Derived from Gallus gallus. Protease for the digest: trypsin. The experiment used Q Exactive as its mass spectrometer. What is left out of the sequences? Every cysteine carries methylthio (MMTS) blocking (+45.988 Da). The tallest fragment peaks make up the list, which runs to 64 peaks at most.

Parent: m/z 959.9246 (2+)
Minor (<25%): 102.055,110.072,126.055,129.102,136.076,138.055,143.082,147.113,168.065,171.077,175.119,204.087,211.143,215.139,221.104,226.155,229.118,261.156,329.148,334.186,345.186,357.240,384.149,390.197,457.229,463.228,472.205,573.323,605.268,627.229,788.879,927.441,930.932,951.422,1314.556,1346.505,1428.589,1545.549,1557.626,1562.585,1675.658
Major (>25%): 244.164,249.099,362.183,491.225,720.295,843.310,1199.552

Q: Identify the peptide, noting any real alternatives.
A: (pyro)-QHLENDPGNNEDTDIPK
Estimated confidence: 99%

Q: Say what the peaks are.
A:
y2: 244.16
b2: 249.10
y11: 1199.55
b6: 720.30
b3: 362.18
b4: 491.23
a2: 221.10
y1-H2O: 129.10
b5: 605.27
b14: 1562.59
y2-H2O: 226.16
y1: 147.11
b14-NH3: 1545.55
y12: 1314.56
b15: 1675.66
a4: 463.23
y5: 573.32
a3: 334.19
b12: 1346.51
p-NH3++: 951.42
int. LEND: 472.21
int. DI: 229.12
immonium H: 110.07
int. NDPG: 384.15
int. IP: 211.14
immonium E: 102.06

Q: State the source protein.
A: Thioredoxin-like protein 1 (TXNL1, A0A8V0Y035), residues 105 to 121; number of other genes with the same peptide: 1.

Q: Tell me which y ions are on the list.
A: y1, y2, y5, y11 and y12.

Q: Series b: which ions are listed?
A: b2, b3, b4, b5, b6, b12, b14 and b15.